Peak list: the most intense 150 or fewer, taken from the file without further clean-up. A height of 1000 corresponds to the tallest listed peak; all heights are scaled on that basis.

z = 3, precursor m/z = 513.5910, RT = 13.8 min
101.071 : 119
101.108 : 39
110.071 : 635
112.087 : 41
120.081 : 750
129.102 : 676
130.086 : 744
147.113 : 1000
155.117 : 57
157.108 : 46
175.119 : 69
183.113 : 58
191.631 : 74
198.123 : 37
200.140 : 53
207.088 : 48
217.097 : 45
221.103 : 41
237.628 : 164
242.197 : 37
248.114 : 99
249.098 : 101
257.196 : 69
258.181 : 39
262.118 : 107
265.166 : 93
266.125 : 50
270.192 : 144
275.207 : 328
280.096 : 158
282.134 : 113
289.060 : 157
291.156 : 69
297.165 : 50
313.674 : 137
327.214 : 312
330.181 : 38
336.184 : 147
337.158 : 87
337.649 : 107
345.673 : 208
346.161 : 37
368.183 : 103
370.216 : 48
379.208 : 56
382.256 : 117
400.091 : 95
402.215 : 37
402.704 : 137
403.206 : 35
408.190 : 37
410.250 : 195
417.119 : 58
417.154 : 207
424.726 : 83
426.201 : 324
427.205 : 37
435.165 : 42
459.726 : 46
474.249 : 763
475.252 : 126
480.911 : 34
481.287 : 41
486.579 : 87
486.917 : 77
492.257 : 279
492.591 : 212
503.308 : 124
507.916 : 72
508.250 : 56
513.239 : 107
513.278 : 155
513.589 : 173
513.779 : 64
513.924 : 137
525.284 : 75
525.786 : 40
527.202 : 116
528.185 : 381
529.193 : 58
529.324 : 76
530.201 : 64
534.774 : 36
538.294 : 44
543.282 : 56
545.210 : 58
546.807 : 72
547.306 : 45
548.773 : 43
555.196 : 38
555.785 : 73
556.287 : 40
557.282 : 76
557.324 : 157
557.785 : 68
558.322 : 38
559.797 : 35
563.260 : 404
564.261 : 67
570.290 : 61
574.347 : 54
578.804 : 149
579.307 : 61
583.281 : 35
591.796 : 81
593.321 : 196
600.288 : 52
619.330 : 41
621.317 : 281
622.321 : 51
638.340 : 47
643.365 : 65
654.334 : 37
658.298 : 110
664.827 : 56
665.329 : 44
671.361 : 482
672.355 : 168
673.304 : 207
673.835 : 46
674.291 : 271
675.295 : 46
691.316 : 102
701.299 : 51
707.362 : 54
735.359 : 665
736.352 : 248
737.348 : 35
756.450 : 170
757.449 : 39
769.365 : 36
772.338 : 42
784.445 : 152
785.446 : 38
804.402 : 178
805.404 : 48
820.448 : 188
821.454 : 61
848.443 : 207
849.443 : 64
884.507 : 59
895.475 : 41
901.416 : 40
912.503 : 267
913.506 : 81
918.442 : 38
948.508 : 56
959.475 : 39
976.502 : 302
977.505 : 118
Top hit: RLGM[Oxidation]FNIQHC[Trioxidation]KK
Probability: 90%
Not ruled out: none
Molecular formula: C64H107N21O19S2
Calculated monoisotopic mass: 1537.7494 Da
Precursor mass error: +1.2 ppm
Share of listed intensity explained: 70%
Neutral mass: 1537.751 Da
Peaks accounted for: [(101.071, "imm(Q)"), (101.108, "imm(K)"), (110.071, "imm(H)"), (112.087, "imm(R-NH3)"), (120.081, "imm(F)"), (129.102, "y1-H2O"), (130.086, "y1-NH3"), (147.113, "y1"), (237.628, "b4²⁺"), (242.197, "a2"), (257.196, "y2-H2O"), (258.181, "y2-NH3"), (262.118, "int FN"), (266.125, "int QH"), (270.192, "b2"), (275.207, "y2"), (280.096, "int C[Trioxidation]K"), (282.134, "y4²⁺"), (289.060, "int HC[Trioxidation]"), (327.214, "b3"), (337.649, "y5-NH3²⁺"), (346.161, "y5²⁺"), (368.183, "b6²⁺"), (379.208, "int IQH"), (402.704, "y6²⁺"), (403.206, "y6²⁺ isotope"), (408.190, "y3-H2O"), (410.250, "b4-CH4SO"), (417.119, "int QHC[Trioxidation]"), (417.154, "int HC[Trioxidation]K"), (424.726, "b7²⁺"), (426.201, "y3"), (427.205, "y3 isotope"), (459.726, "y7²⁺"), (474.249, "b4"), (475.252, "b4 isotope"), (492.257, "parent-CH4SO³⁺"), (492.591, "parent-CH4SO³⁺ isotope"), (507.916, "parent-NH3³⁺"), (508.250, "parent-NH3³⁺ isotope"), (513.589, "parent³⁺"), (513.924, "parent³⁺ isotope"), (530.201, "int IQHC[Trioxidation]"), (545.210, "int QHC[Trioxidation]K"), (548.773, "b9-NH3²⁺"), (557.282, "b9²⁺"), (557.785, "b9²⁺ isotope"), (563.260, "y4"), (564.261, "y4 isotope"), (593.321, "a5"), (621.317, "b5"), (622.321, "b5 isotope"), (671.361, "b6-CH4SO"), (674.291, "y5-NH3"), (675.295, "y5-NH3 isotope"), (691.316, "y5"), (707.362, "a6"), (735.359, "b6"), (784.445, "b7-CH4SO"), (785.446, "b7-CH4SO isotope"), (804.402, "y6"), (805.404, "y6 isotope"), (820.448, "a7"), (821.454, "a7 isotope"), (848.443, "b7"), (849.443, "b7 isotope"), (901.416, "y7-NH3"), (912.503, "b8-CH4SO"), (913.506, "b8-CH4SO isotope"), (918.442, "y7"), (948.508, "a8"), (959.475, "b8-NH3"), (976.502, "b8"), (977.505, "b8 isotope")]

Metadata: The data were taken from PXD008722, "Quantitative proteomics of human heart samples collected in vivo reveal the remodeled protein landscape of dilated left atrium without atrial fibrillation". organism=Homo sapiens. The sample: material: right atrium biopsy; clinical group: mitral valve regurgitation; fraction: 10. The peptides result from digestion with trypsin. Mass spectrometer Q Exactive, fragmentation HCD.